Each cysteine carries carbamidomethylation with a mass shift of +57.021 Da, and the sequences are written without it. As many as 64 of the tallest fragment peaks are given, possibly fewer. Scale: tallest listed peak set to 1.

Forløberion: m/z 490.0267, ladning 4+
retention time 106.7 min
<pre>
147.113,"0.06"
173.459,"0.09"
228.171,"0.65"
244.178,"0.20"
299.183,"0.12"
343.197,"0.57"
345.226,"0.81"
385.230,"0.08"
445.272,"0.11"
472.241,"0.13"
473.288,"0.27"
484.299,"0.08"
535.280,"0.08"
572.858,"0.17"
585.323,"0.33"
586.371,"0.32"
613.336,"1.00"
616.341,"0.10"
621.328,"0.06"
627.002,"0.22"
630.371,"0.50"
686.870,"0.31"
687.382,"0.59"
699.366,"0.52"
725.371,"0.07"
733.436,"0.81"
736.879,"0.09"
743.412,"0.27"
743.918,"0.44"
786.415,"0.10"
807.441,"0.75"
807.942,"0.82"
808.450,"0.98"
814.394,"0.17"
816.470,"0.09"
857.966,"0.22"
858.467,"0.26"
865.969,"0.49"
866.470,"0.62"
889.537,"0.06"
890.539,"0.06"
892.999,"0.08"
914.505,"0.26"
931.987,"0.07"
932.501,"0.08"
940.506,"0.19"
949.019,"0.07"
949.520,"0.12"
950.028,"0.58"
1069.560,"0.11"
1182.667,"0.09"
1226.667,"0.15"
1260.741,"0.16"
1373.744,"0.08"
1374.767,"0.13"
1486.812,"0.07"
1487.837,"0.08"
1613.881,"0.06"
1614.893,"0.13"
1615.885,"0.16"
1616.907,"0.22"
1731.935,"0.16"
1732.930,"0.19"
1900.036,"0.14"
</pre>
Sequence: IPDEINDRVRFLQTIK
Probability correct: 99%
Modifications: none
Molecular formula: C87H145N25O26
Explained intensity: 77%
Bonds covered: 13 of 15
Source protein: Programmed cell death protein 10 (Pdcd10, Q8VE70)
Precursor neutral mass: 1956.078 Da
Order not shown by the fragments: I1-P2, R8-V9
Ion assignments: 147.11 [y1], 228.17 [c2], 244.18 [z2], 343.20 [c3], 345.23 [z3], 445.27 [z7^2+], 472.24 [c4], 473.29 [z4], 535.28 [c9^2+], 572.86 [z9^2+], 585.32 [c5], 586.37 [z5], 613.34 [c10^2+], 630.37 [z10^2+], 686.87 [c11^2+], 699.37 [c6], 733.44 [z6], 743.41 [c12^2+], 743.92 [c12^2+ isotope], 807.44 [c13^2+], 807.94 [c13^2+ isotope], 808.45 [z13^2+], 814.39 [c7], 857.97 [c14^2+], 858.47 [c14^2+ isotope], 865.97 [z14^2+], 866.47 [z14^2+ isotope], 889.54 [z7], 890.54 [z7+H], 914.51 [c15^2+], 1069.56 [c9], 1260.74 [z10+H], 1613.88 [c13], 1616.91 [z13+H], 1731.94 [z14+H], 1732.93 [z14+H isotope]

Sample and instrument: Source organism: Mus musculus. Sample details: run type: fraction series; strain: C57BL/6; material: hippocampus; extract: synaptosome fraction; treatment: DSSO cross-linking; fraction: SCX fraction 19. Protease: trypsin. Acquired on LTQ Orbitrap Elite with ETD.